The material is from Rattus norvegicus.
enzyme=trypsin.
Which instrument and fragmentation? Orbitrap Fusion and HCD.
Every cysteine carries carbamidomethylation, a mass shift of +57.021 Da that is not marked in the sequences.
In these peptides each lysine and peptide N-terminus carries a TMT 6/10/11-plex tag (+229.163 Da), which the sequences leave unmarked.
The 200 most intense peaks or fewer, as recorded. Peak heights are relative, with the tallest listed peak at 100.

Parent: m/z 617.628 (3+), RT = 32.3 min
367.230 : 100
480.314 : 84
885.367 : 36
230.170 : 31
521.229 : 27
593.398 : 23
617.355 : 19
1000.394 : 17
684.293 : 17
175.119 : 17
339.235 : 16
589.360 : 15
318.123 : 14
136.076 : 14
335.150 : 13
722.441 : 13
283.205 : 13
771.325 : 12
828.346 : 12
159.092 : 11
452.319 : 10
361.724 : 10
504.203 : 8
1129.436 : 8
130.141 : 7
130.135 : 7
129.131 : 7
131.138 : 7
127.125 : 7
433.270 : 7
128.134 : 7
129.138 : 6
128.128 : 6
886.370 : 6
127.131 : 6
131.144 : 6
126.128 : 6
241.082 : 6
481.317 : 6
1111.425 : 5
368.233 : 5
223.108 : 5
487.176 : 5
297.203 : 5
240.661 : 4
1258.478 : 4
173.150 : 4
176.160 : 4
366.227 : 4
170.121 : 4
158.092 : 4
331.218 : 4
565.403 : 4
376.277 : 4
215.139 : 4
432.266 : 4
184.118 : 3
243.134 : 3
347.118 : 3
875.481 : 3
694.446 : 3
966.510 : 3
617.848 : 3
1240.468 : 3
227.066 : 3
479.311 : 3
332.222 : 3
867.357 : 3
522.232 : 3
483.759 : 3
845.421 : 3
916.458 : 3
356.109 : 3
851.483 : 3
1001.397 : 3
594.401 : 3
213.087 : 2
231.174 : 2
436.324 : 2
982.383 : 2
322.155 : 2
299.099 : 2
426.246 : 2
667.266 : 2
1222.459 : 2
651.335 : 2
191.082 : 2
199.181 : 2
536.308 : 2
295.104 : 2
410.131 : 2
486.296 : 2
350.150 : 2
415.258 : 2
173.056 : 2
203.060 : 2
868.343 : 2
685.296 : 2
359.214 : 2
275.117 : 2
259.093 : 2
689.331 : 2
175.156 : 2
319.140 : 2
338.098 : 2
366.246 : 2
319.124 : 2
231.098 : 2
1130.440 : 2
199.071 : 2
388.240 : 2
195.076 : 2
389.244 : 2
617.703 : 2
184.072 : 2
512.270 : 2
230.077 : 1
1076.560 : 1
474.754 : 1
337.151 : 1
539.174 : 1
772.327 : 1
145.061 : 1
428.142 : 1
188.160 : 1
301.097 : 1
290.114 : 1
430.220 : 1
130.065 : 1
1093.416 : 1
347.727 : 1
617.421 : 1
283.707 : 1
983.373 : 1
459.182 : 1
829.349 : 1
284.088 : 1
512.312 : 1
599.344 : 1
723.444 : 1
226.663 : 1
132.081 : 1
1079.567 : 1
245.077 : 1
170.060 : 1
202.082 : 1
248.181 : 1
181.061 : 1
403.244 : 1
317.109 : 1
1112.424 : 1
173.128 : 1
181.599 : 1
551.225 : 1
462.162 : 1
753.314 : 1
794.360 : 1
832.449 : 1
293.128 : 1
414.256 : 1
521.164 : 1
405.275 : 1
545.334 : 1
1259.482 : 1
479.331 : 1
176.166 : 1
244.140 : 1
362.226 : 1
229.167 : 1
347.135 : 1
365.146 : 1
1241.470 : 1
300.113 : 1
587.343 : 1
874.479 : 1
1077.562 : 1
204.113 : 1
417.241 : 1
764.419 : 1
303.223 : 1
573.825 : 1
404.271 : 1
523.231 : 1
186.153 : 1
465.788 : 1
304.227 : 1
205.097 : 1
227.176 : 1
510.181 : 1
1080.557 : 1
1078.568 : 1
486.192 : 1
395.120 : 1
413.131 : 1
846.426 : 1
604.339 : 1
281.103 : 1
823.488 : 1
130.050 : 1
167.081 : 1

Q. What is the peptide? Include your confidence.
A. HLLEEDGGSYWCR (very high)

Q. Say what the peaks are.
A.
  126.128 reporter ion
  127.125 reporter ion
  127.131 reporter ion
  128.128 reporter ion
  128.134 reporter ion
  129.131 reporter ion
  129.138 reporter ion
  130.135 reporter ion
  130.141 reporter ion
  131.138 reporter ion
  131.144 reporter ion
  136.076 imm. Y
  145.061 internal-GS
  158.092 y1-NH3
  159.092 imm. W
  173.056 internal-DG
  175.119 y1
  184.072 internal-GGS-H2O
  184.118 b1^2
  199.181 internal-LL-CO
  202.082 internal-GGS
  215.139 internal-LE-CO
  227.066 internal-ED-H2O
  227.176 internal-LL
  230.077 internal-DGG
  230.170 whole tag
  231.098 internal-EE-CO
  231.174 whole tag iso1
  240.661 b2^2
  241.082 internal-EE-H2O
  243.134 internal-LE
  245.077 internal-ED
  259.093 internal-EE
  297.203 b3^2
  317.109 internal-DGGS
  318.123 y2-NH3
  319.124 internal-WC-CO
  322.155 internal-YW-CO
  335.150 y2
  339.235 a1
  347.118 internal-WC
  350.150 internal-YW
  361.724 b4^2
  362.226 b4^2 iso1
  365.146 internal-GGSY
  367.230 b1
  368.233 b1 iso1
  417.241 b5-H2O^2
  426.246 b5^2
  452.319 a2
  474.754 b6-H2O^2
  480.314 b2
  481.317 b2 iso1
  483.759 b6^2
  504.203 y3-NH3
  510.181 internal-YWC
  512.270 b7^2
  521.229 y3
  522.232 y3 iso1
  523.231 y3 iso2
  565.403 a3
  593.398 b3
  594.401 b3 iso1
  667.266 y4-NH3
  684.293 y4
  685.296 y4 iso1
  694.446 a4
  722.441 b4
  723.444 b4 iso1
  753.314 y5-H2O
  771.325 y5
  772.327 y5 iso1
  823.488 a5
  828.346 y6
  829.349 y6 iso1
  851.483 b5
  867.357 y7-H2O
  868.343 y7-NH3
  885.367 y7
  886.370 y7 iso1
  966.510 b6
  982.383 y8-H2O
  983.373 y8-NH3
  1000.394 y8
  1001.397 y8 iso1
  1080.557 b8
  1111.425 y9-H2O
  1112.424 y9-H2O iso1
  1129.436 y9
  1130.440 y9 iso1
  1240.468 y10-H2O
  1241.470 y10-H2O iso1
  1258.478 y10
  1259.482 y10 iso1